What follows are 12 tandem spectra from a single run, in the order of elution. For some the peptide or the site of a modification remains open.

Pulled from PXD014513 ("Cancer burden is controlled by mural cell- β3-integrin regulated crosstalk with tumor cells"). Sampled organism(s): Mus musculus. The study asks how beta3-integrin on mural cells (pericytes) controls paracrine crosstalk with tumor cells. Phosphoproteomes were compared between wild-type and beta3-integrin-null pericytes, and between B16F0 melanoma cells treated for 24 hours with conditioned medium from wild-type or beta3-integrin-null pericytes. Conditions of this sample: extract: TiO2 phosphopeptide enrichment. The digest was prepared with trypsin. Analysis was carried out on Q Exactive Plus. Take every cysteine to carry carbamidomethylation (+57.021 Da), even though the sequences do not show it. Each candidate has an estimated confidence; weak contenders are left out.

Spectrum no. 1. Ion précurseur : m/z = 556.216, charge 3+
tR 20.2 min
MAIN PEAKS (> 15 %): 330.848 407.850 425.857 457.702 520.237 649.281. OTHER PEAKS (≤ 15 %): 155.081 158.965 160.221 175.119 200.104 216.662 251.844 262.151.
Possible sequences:
* QAQAHGS[Phospho]EEEEESR (90%)
Assigned peaks: 175.119 (y1), 200.104 (b2), 262.151 (y2), 520.237 (y4), 649.281 (y5)

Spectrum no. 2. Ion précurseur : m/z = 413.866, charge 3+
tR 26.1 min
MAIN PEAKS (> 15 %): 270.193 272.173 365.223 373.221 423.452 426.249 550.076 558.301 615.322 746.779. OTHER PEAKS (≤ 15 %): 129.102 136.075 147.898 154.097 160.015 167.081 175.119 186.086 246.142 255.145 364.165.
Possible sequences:
* RLS[Phospho]STGGQTPR (55%)
* RLSS[Phospho]TGGQTPR (40%)
These differ only in where the modification sits.
Assigned peaks (first sequence): 175.119 (y1), 186.086 (GQ internal), 255.145 (y2-NH3), 270.193 (b2), 272.173 (y2), 373.221 (y3), 426.249 (b4-H3PO4), 558.301 (y5), 615.322 (y6)

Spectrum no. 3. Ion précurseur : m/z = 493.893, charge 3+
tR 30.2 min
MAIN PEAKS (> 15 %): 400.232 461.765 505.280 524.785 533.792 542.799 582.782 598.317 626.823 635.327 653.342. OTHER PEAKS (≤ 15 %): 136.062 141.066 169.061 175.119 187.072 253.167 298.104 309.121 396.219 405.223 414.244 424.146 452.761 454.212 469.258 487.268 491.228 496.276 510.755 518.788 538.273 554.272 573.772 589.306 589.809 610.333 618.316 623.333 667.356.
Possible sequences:
* EGEGSLRPS[Phospho]SPQR (50%)
* EGEGSLRPSS[Phospho]PQR (45%)
These differ only in where the modification sits.
Assigned peaks (first sequence): 169.061 (b2-H2O), 175.119 (y1), 187.072 (b2), 298.104 (b3-H2O), 400.232 (y3), 405.223 (y7-H3PO4^2), 414.244 (GSLR internal), 454.212 (y7^2), 461.765 (y8-H3PO4^2), 469.258 (y4-H2O), 487.268 (y4), 505.280 (y9-H3PO4^2), 510.755 (y8^2), 533.792 (y10-H3PO4^2), 554.272 (y9^2), 573.772 (y10-H2O^2), 582.782 (y10^2), 598.317 (y11-H3PO4^2), 626.823 (y12-H3PO4^2), 653.342 (y6-H3PO4)

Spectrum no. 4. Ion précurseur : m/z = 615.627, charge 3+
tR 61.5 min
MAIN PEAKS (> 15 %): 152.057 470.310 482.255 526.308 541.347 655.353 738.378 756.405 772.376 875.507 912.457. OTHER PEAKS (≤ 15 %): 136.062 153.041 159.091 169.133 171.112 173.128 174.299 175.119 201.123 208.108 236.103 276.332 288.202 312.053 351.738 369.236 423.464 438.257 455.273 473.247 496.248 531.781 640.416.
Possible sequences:
* RQGLAETSS[Phospho]PVAIS[Phospho]LR (75%)
* RQGLAETS[Phospho]SPVAIS[Phospho]LR (20%)
These differ only in where the modification sits.
Assigned peaks (first sequence): 171.112 (GL internal), 175.119 (y1), 288.202 (y2), 369.236 (y7-H3PO4^2), 455.273 (b4), 470.310 (y4-H3PO4), 496.248 (y9-H3PO4^2), 526.308 (b5), 541.347 (y5-H3PO4), 640.416 (y6-H3PO4), 655.353 (b6), 738.378 (y6), 756.405 (b7), 912.457 (b9-H3PO4)

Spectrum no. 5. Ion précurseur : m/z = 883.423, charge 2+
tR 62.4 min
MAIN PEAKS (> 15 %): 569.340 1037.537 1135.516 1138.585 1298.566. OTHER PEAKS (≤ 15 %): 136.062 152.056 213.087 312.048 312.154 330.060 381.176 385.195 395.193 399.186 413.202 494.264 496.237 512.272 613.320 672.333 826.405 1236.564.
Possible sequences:
* ETVSLTPSGSAS[Phospho]PPSLR (45%)
* ETVSLTPSGS[Phospho]ASPPSLR (10%)
These differ only in where the modification sits.
Assigned peaks (first sequence): 213.087 (b2-H2O), 312.154 (b3-H2O), 399.186 (b4-H2O), 512.272 (b5-H2O), 569.340 (y5), 613.320 (b6-H2O), 1037.537 (y11-H3PO4), 1135.516 (y11), 1138.585 (y12-H3PO4), 1236.564 (y12)

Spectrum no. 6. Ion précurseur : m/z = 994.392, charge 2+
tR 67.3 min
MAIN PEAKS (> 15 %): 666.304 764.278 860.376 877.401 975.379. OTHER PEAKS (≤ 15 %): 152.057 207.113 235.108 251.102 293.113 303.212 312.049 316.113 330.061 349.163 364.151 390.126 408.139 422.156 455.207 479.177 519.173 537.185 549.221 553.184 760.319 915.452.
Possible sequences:
* YAEDYEELPNPNHS[Phospho]MV (90%)
Assigned peaks: 207.113 (a2), 235.108 (b2), 293.113 (YE internal), 316.113 (AED internal), 349.163 (PNH internal), 364.151 (b3), 390.126 (EDY-H2O internal), 408.139 (EDY internal), 422.156 (YEE internal), 455.207 (y4-H3PO4), 479.177 (b4), 537.185 (EDYE internal), 553.184 (y4), 666.304 (y6-H3PO4), 764.278 (y6), 877.401 (y8-H3PO4), 975.379 (y8)

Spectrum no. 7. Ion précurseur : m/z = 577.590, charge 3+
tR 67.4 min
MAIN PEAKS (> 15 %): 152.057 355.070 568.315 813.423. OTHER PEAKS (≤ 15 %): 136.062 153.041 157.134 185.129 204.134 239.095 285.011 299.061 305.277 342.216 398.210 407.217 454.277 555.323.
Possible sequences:
* LAAS[Phospho]QTS[Phospho]VPFDHLGK (40%)
* LAAS[Phospho]QT[Phospho]SVPFDHLGK (35%)
* LAASQT[Phospho]S[Phospho]VPFDHLGK (15%)
These differ only in where the modification sits.
Assigned peaks (first sequence): 157.134 (a2), 185.129 (b2), 204.134 (y2), 398.210 (y7-H2O^2), 407.217 (y7^2), 454.277 (y4), 813.423 (y7)

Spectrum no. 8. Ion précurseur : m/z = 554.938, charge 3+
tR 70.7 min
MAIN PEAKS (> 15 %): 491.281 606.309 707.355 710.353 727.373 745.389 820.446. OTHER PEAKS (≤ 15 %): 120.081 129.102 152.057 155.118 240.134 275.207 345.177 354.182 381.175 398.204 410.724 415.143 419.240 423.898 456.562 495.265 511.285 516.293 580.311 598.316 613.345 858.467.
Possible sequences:
* S[Phospho]LTNLSFLTDSEKK (65%)
* SLT[Phospho]NLSFLTDSEKK (25%)
These differ only in where the modification sits.
Assigned peaks (first sequence): 120.081 (imm F), 129.102 (y1-H2O), 275.207 (y2), 345.177 (y6-H2O^2), 354.182 (y6^2), 398.204 (b4-H3PO4), 410.724 (y7^2), 491.281 (y4), 511.285 (b5-H3PO4), 598.316 (b6-H3PO4), 606.309 (y5), 707.355 (y6), 745.389 (b7-H3PO4), 820.446 (y7), 858.467 (b8-H3PO4)

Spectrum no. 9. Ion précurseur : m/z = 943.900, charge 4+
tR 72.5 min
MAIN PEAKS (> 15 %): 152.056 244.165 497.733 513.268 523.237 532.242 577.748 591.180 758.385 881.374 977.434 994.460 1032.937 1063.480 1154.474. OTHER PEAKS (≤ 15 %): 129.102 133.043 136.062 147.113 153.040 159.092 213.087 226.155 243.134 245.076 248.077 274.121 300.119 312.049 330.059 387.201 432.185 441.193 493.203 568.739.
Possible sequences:
* QQEHSAAELCLLETPSDITCHMEEEPGS[Phospho]PGDPK (50%)
* QQEHSAAELCLLETPS[Phospho]DITCHMEEEPGSPGDPK (5%)
These differ only in where the modification sits.
Assigned peaks (first sequence): 129.102 (y1-H2O), 133.043 (imm C(cam)), 147.113 (y1), 213.087 (DP internal), 226.155 (y2-H2O), 243.134 (EL internal), 244.165 (y2), 274.121 (LC internal), 300.119 (PSD internal), 432.185 (b8-H2O^2), 441.193 (b8^2), 497.733 (b9^2), 513.268 (y5), 568.739 (b10-H2O^2), 577.748 (b10^2), 591.180 (PGS[Phospho]PGD internal), 881.374 (b8), 977.434 (b9-NH3), 994.460 (b9), 1032.937 (y19-H3PO4^2)

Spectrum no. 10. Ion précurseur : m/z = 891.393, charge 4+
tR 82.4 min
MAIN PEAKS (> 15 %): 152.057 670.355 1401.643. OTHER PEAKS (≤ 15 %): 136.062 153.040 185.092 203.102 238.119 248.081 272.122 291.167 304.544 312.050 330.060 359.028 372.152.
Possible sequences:
* TTSTSNPSS[Phospho]PAPDWYKDFVTDTDAEVLEHSGK (30%)
* TTS[Phospho]TSNPSSPAPDWYKDFVTDTDAEVLEHSGK (10%)
* TTSTS[Phospho]NPSSPAPDWYKDFVTDTDAEVLEHSGK (5%)
* TTSTSNPS[Phospho]SPAPDWYKDFVTDTDAEVLEHSGK (5%)
These differ only in where the modification sits.
Assigned peaks (first sequence): 185.092 (b2-H2O), 203.102 (b2), 272.122 (b3-H2O), 291.167 (y3), 670.355 (y6), 1401.643 (y13)

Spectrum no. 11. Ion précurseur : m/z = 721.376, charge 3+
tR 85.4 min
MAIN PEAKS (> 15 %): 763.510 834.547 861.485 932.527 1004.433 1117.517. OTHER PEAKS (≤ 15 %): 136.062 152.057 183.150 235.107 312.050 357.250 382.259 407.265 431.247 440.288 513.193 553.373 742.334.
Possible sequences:
* DFTKPQDGDIIAPLIT[Phospho]PLK (90%)
Assigned peaks: 235.107 (a2), 357.250 (y3), 382.259 (y7-H3PO4^2), 431.247 (y7^2), 440.288 (y4-H3PO4), 513.193 (PQDGD internal), 553.373 (y5-H3PO4), 763.510 (y7-H3PO4), 834.547 (y8-H3PO4), 861.485 (y7), 932.527 (y8), 1004.433 (b9), 1117.517 (b10)

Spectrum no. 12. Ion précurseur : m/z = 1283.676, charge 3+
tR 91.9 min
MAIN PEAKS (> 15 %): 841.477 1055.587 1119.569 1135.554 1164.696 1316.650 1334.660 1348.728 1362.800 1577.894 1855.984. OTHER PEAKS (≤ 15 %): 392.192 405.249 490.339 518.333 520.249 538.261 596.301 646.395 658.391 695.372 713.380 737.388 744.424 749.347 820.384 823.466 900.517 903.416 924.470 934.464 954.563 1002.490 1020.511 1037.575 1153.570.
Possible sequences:
* AS[Phospho]PATQPPPLLPPSTPGPDATVVGSAPTPLLPPSATAAVK (45%)
* ASPAT[Phospho]QPPPLLPPSTPGPDATVVGSAPTPLLPPSATAAVK (15%)
These differ only in where the modification sits.
Assigned peaks (first sequence): 405.249 (PPPL internal), 518.333 (PPPLL internal), 538.261 (b6-H3PO4), 744.424 (y8), 823.466 (y9-H2O), 841.477 (y9), 954.563 (y10), 1055.587 (b11-H3PO4), 1135.554 (b11-H2O), 1153.570 (b11), 1164.696 (y12), 1348.728 (y29^2), 1362.800 (y14), 1577.894 (y17)